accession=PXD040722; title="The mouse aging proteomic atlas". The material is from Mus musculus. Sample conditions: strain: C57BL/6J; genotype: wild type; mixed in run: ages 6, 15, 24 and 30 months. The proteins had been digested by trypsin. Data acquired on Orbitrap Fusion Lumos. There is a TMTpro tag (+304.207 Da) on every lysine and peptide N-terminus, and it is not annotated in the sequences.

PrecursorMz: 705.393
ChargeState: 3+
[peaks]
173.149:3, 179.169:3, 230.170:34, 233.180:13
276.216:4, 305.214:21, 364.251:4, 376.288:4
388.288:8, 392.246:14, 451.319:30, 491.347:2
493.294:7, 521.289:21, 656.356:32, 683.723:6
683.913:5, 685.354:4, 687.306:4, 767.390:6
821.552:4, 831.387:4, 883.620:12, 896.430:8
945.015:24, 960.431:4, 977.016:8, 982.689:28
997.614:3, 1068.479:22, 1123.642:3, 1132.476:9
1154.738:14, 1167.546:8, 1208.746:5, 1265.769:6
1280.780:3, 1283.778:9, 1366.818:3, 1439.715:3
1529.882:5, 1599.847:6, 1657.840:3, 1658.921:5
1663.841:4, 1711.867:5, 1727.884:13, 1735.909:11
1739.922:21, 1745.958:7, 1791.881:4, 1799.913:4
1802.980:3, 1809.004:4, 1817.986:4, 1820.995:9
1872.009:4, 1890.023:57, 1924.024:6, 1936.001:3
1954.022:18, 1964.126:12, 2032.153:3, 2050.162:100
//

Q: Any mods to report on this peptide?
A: Yes, as follows: oxidation on M4.

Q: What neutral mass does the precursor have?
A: Take the m/z, subtract 1.00728, multiply what remains by 3, and you get 2113.157 Da.

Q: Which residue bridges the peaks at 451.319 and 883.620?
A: The match is lysine (K) with a TMTpro tag: gap 432.301, residue mass 432.302.

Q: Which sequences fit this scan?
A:
1. SEYM[+15.9949]EGDVKK (confidence 99%)

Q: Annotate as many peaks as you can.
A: 305.214 -> intact tag | 364.251 -> a1 | 392.246 -> b1 | 451.319 -> y1 | 493.294 -> a2 | 521.289 -> b2 | 656.356 -> a3 | 767.390 -> b4-CH4SO | 831.387 -> b4 | 883.620 -> y2 | 896.430 -> b5-CH4SO | 960.431 -> b5 | 982.689 -> y3 | 1068.479 -> b7-CH4SO | 1132.476 -> b7 | 1154.738 -> y5 | 1167.546 -> b8-CH4SO | 1265.769 -> y6-H2O | 1283.778 -> y6 | 1366.818 -> y7-CH4SO | 1529.882 -> y8-CH4SO | 1599.847 -> b9-CH4SO | 1658.921 -> y9-CH4SO | 1663.841 -> b9

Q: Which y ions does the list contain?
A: y1, y2, y3, y5 and y6.

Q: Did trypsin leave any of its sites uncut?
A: The sequence shows 1: after K9.

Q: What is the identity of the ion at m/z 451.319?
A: It is y1 at m/z 451.319: the last residue (K), charge 1+.